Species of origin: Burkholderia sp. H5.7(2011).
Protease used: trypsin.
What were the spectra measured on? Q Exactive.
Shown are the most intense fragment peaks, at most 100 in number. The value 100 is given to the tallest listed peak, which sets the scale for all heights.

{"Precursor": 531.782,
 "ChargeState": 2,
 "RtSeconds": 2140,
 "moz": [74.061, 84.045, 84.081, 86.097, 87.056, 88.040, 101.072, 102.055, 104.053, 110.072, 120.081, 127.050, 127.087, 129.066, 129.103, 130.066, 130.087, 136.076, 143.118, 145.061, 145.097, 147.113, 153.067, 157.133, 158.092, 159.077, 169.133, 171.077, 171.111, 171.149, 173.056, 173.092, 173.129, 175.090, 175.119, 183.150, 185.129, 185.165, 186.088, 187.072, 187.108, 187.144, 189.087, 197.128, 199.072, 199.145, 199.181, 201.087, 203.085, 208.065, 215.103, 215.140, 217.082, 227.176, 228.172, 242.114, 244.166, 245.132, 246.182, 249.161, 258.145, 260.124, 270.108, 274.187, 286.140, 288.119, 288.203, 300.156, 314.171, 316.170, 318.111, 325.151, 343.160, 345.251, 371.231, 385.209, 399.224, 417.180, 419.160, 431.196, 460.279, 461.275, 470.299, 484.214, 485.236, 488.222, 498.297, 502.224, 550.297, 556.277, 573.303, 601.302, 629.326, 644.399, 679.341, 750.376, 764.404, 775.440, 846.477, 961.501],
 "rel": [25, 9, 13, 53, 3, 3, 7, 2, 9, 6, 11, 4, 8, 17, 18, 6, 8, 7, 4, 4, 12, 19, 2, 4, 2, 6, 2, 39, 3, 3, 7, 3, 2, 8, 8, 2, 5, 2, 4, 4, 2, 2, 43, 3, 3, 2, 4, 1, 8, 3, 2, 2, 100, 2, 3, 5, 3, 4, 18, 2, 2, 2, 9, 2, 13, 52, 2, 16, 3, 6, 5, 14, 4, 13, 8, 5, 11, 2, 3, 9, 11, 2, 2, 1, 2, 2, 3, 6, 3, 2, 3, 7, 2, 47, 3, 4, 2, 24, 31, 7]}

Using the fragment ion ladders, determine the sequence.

Precursor m/z 531.782, charge 2+, neutral mass 1061.549 Da.

From a start of water plus a proton (19.018), the y ions read from the C-terminal end:
y1 147.113: +128.095 = K
y2 246.182: +99.069 = V
y3 345.251: +99.069 = V
y4 460.279: +115.028 = D
y6 644.399: +184.120 = a gap (could be A + L/I, in either order)
y7 775.440: +131.041 = M
y8 846.477: +71.037 = A
y9 961.501: +115.024 = D
MH+ minus the last y ion: 101.06 = T

The b ladder begins at 1.007 (a proton) and is read from the N-terminus:
b2 217.082: +216.075 = a gap (could be D + T, or E + S, in either order)
b3 288.119: +71.037 = A
b4 419.160: +131.041 = M

These singly charged ions give only part of the sequence: TDAM<184.120>DVVK.

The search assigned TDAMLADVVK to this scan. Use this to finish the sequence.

LA accounts for the 184.120 gap (calc. 184.121).
Calculated mass 1061.543 Da; observed 1061.549 Da.

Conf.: 99%
Annotated peaks: 74.061 is a1; 84.081 is immonium K-NH3; 86.097 is immonium L/I; 88.040 is immonium D; 104.053 is immonium M; 129.103 is y1-H2O; 130.087 is y1-NH3; 147.113 is y1; 157.133 is internal LA-CO; 159.077 is internal DA-CO; 171.149 is internal VV-CO; 175.090 is internal AM-CO; 185.129 is internal LA; 187.072 is internal DA; 187.108 is internal DV-CO; 189.087 is a2; 199.072 is b2-H2O; 199.145 is internal VV; 203.085 is internal AM; 215.103 is internal DV; 217.082 is b2; 228.172 is y2-H2O; 245.132 is internal ML; 246.182 is y2; 260.124 is a3; 270.108 is b3-H2O; 286.140 is internal ADV; 288.119 is b3; 300.156 is internal LAD; 316.170 is internal AML; 318.111 is internal DAM; 345.251 is y3; 399.224 is internal LADV; 419.160 is b4; 431.196 is internal DAML; 460.279 is y4; 644.399 is y6; 775.440 is y7; 846.477 is y8; 961.501 is y9
Another precursor seems to contribute: EAIAEFEVR, 2+, precursor 532.27. Ions: 175.119 is y1; 201.087 is b2; 274.187 is y2; 314.171 is b3; 385.209 is b4; 550.297 is y4; 679.341 is y5; 750.376 is y6